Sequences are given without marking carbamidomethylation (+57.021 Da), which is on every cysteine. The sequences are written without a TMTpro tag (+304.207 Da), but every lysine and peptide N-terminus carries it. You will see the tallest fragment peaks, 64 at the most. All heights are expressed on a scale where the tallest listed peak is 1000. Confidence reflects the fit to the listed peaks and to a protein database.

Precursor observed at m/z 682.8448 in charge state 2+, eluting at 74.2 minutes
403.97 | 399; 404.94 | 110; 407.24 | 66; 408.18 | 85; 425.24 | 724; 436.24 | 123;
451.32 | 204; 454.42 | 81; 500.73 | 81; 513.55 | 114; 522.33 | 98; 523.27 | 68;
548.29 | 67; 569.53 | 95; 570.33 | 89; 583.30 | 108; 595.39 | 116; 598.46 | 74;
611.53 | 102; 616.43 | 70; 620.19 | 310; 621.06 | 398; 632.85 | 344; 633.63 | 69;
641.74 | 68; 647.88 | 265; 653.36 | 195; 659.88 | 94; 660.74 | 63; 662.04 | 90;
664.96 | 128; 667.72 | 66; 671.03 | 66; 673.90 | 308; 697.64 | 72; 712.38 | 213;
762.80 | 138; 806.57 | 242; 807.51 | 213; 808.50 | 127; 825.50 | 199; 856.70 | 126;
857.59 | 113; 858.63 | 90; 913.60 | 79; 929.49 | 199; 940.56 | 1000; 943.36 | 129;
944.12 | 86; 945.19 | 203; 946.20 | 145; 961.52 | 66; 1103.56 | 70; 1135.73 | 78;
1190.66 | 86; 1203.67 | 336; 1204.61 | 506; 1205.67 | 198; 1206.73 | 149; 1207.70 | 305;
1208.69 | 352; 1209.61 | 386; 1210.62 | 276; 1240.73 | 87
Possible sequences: {"MFEIDYSR": 0.99}
PTMs: only the fixed ones
Monoisotopic mass: 1363.6767 Da
Mass error: -1.2 ppm
Bonds covered: 7 of 7
From protein: Beta-galactosidase (GLB1, P16278)
Residues: 31-38
Protein's organism: Homo sapiens
Precursor neutral mass: 1363.675 Da
Stretches of unproven order: none
Fragment matches: 940.56 b5, 425.24 y3, 673.90 parent-H2O^2+, 712.38 b3, 929.49 y7, 825.50 b4, 653.36 y5, 436.24 b1, 583.30 b2, 1190.66 b7, 408.18 y3-NH3 or a1, 1103.56 b6, 407.24 y3-H2O

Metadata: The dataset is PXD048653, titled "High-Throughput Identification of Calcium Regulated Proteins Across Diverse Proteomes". The origin of the sample is Homo sapiens. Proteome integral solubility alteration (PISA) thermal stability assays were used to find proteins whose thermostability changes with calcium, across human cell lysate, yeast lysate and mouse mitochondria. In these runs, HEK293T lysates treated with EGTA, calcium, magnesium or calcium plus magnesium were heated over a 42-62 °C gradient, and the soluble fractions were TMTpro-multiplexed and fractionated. Experimental condition: strain: HEK293T; material: cell lysate, soluble fraction after heating; treatment: thermal gradient 42-62 °C (PISA); fraction: 3. Proteins were cut into peptides with trypsin. The instrument in this experiment was Orbitrap Eclipse; ions were fragmented by CID. Expect fragment mass errors of up to 0.5 m/z.